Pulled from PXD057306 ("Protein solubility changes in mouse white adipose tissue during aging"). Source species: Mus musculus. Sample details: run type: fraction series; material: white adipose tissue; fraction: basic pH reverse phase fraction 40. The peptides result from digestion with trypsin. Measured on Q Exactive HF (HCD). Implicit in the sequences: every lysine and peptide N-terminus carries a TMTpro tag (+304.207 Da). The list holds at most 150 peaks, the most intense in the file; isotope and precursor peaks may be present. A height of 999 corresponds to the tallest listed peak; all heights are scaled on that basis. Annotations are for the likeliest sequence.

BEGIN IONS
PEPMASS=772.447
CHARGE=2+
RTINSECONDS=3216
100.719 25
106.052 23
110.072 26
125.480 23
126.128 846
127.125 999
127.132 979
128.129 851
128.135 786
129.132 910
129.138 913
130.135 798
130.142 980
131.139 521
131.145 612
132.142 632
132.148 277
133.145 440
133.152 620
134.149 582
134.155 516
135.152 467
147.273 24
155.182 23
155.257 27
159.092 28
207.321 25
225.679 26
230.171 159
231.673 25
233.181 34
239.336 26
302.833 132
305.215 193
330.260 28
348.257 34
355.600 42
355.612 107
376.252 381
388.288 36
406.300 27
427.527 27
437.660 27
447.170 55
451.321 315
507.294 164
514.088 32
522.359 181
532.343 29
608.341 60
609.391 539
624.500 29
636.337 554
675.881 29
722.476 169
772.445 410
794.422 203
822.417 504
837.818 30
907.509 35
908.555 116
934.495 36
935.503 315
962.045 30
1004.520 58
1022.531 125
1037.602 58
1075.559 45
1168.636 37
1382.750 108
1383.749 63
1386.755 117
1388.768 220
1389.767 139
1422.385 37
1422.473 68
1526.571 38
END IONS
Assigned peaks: y1+ +K at 451.321, y2+ +A at 522.359, y3+ +S at 609.391, y4+ +I at 722.476, y5+ +W at 908.555, y6+ +E at 1037.602, y7+ +M at 1168.636, b1+ +A at 376.252, b2+ +M at 507.294, b3+ +E at 636.337, b4+ +W at 822.417, b5+ +I at 935.503, b6+ +S at 1022.531, b6-H2O+ at 1004.520, b7-H2O+ at 1075.559, a1+ at 348.257, a3+ at 608.341, a4+ at 794.422, a5+ at 907.509, prec++ at 772.445, internal MEW at 447.170, Imm-W at 159.092, cleaved tag at 305.215, reporter ion at 126.128, reporter ion at 127.125, reporter ion at 127.132, reporter ion at 128.129, reporter ion at 128.135, reporter ion at 129.132, reporter ion at 129.138, reporter ion at 130.135, reporter ion at 130.142, reporter ion at 131.139, reporter ion at 131.145, reporter ion at 132.142, reporter ion at 132.148, reporter ion at 133.145, reporter ion at 133.152, reporter ion at 134.149, reporter ion at 134.155, reporter ion at 135.152
Candidate: AMEWISAK, 99%
Mods: only the fixed ones | Elemental formula: C58[13C]14H116N12[15N]4O18S | Cleavages seen: 7 of 7 | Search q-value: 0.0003 | Source protein: ATP-dependent 6-phosphofructokinase, platelet type (Pfkp, Q9WUA3) | Protein positions: 692-699 | Protein's organism: Mus musculus | Precursor neutral mass: 1542.879 Da | Order not shown by the fragments: none